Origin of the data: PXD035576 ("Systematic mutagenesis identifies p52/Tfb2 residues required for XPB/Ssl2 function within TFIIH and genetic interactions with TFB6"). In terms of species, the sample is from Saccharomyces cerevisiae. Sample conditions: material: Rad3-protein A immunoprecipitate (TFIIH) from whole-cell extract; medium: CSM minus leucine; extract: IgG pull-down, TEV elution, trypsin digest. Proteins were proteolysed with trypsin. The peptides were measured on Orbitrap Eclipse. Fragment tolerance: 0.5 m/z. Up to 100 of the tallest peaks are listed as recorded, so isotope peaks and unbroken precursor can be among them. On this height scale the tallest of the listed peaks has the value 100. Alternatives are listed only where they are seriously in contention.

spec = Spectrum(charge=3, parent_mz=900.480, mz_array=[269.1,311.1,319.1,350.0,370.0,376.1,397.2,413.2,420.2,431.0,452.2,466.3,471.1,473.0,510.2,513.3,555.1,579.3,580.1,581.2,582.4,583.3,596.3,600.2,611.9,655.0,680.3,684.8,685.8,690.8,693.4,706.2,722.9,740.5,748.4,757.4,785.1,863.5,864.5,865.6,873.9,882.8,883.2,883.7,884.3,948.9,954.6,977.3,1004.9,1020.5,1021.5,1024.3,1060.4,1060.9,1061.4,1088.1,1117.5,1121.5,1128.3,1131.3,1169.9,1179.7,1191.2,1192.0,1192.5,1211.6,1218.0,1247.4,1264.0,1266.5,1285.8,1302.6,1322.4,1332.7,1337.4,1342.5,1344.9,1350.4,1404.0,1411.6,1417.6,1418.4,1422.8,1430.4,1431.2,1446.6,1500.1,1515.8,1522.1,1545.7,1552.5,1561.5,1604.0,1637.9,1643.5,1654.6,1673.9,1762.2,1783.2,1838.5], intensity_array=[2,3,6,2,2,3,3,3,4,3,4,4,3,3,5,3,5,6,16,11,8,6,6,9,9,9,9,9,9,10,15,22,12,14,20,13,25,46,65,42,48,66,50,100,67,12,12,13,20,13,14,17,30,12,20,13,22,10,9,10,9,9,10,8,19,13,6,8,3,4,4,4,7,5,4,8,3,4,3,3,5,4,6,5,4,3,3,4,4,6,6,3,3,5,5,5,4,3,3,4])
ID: TFLSWLNFTVMLGGLGVGLLNFGDK
Certainty: probable, 90%
Modified residues: none
Chemical formula: C128H195N29O33S
Monoisotopic mass: 2698.4193 Da
Explained intensity: 17%
Bond coverage: 8 of 24
Protein: Vacuolar transporter chaperone complex subunit 1 (VTC1, P40046)
Protein's organism: Saccharomyces cerevisiae
Neutral mass: 2698.418 Da
Residues the ladder does not order: T1-L3, S4-L6, N7-M11, L12-V17, G18-L19, G23-K25
Peak labels: 319.1: y3, 466.3: y4, 580.1: y5, 693.4: y6, 863.5: y8, 680.3: y14 2+, 1169.9: y22 2+, 748.4: b6, 1060.4: b20 2+, 1191.2: b22 2+, 1673.9: y17-NH3, 1024.3: y20-H2O 2+, 1192.5: b10-NH3